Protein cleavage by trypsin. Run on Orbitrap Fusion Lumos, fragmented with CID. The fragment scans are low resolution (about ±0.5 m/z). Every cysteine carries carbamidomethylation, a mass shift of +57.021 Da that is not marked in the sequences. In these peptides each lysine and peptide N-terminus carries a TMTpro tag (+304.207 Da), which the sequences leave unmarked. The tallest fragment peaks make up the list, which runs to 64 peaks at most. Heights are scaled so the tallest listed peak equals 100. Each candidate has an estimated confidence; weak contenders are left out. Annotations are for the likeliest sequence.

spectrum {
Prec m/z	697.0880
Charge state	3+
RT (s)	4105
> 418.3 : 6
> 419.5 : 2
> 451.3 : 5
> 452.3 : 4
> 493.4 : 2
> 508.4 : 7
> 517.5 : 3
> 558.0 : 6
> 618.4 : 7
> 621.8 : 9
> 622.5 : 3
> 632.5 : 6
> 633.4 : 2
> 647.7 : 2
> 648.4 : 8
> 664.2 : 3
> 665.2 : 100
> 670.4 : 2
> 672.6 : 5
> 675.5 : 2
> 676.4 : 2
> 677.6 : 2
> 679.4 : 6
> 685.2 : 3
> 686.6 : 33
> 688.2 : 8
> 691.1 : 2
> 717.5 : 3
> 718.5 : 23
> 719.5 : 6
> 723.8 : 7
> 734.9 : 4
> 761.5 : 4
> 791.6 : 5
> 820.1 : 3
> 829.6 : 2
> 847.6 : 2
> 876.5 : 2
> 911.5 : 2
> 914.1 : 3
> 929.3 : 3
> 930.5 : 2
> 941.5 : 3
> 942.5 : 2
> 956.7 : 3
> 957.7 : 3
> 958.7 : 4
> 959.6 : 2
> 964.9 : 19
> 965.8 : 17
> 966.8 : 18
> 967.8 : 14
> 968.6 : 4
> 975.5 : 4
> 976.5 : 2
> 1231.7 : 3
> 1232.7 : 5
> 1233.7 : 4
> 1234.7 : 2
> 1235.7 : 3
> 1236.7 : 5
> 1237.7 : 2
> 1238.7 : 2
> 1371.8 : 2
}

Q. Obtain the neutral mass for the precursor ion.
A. That works out to 2088.242 Da: (m/z − 1.00728) × 3.

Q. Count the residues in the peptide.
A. It has 10 residues.

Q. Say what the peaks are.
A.
b6^2: 686.6
y4: 718.5
b5^2: 621.8
y2: 508.4
b4^2: 558.0
y4+i: 719.5
y1: 451.3
b8^2: 791.6
y6: 975.5
b7^2: 734.9
b9^2: 820.1
b3^2: 493.4
y5-H2O: 829.6
y5: 847.6
y6+i: 976.5
b6: 1371.8

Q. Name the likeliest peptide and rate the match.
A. KTFEQEPLGK (firm)

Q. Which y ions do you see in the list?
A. y1, y2, y4, y5 and y6.

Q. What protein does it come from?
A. Netrin receptor UNC5C (Unc5c, Q761X5), residues 167 to 176.

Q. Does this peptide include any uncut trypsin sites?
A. 1 in total, after K1.

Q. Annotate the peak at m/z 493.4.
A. Assignment for m/z 493.4: b3^2, i.e. the first 3 residues (KTF), charge 2+.